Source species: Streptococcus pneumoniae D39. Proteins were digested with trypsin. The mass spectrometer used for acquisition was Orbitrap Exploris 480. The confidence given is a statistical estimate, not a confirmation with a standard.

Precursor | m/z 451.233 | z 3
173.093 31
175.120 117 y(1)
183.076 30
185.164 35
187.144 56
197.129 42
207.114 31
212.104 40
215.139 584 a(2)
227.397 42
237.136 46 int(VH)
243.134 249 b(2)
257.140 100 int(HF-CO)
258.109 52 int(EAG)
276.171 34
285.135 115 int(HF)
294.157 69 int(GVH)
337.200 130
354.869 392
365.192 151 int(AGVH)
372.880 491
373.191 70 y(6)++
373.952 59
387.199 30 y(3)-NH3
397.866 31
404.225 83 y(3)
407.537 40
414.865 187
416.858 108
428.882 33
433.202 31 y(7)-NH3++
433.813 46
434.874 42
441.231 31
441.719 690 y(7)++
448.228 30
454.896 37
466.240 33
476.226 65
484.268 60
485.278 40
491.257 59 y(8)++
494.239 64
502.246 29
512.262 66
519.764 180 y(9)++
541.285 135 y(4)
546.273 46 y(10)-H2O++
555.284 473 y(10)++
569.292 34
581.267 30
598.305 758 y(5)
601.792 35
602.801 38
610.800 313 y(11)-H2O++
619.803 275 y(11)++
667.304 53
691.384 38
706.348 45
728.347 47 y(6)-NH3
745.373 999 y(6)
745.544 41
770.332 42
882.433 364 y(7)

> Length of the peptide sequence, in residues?
Number of residues: 12.

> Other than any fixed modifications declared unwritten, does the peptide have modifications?
No reportable modification.

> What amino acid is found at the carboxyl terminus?
Arginine (R)

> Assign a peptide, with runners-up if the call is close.
LEAGVHFGHQTR (0.99)